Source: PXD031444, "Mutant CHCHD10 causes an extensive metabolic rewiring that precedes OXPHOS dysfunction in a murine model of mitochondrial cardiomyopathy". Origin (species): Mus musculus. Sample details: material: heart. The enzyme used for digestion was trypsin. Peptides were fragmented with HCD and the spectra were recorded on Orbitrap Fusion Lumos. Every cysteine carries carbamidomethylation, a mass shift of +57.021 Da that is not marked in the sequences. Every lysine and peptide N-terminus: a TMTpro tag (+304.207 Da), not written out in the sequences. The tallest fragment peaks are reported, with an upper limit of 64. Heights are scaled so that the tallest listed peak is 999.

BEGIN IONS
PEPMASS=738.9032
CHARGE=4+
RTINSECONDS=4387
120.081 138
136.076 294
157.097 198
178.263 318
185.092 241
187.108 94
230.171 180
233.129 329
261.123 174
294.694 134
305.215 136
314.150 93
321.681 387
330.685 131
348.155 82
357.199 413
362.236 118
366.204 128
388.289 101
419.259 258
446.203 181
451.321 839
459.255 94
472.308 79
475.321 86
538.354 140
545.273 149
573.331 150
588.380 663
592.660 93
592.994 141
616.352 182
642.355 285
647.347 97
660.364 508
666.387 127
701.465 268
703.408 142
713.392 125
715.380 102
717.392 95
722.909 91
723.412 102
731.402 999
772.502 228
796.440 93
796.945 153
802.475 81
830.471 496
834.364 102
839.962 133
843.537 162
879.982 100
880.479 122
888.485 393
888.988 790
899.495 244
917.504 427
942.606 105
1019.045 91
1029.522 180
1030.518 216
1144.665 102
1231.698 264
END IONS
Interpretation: GGPGSAVSPYPSFNVSSDVAALHK
How sure: confident
Modifications: only the fixed ones; Matched intensity: 76%; Bond coverage: 19 of 23; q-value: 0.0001; Organism: Mus musculus; Neutral mass: 2951.584 Da; Residues the ladder does not order: P3-G4, P9-Y10, N14-V15, S17-D18
Matched peaks:
ion	m/z
y1	451.321
y2	588.380
y2²⁺	294.694
y3	701.465
y4	772.502
y5	843.537
y6	942.606
y8	1144.665
y9	1231.698
y9²⁺	616.352
y11²⁺	722.909
y12²⁺	796.440
y13²⁺	839.962
y14²⁺	888.485
y14³⁺	592.660
b1	362.236
b2	419.259
b4	573.331
b5	660.364
b6	731.402
b7	830.471
b8	917.504
b5-H2O	642.355
b6-H2O	713.392
b8-H2O	899.495
a6	703.408
a7	802.475
int. SP-CO	157.097
int. SP	185.092
int. VS	187.108
int. PY-CO	233.129
int. PY	261.123
int. SPY	348.155
int. PSFN	446.203
int. PSFNV	545.273
immonium F	120.081
immonium Y	136.076
tag ion	305.215
y14³⁺ isotope	592.994
y11²⁺ isotope	723.412
y12²⁺ isotope	796.945
y14²⁺ isotope	888.988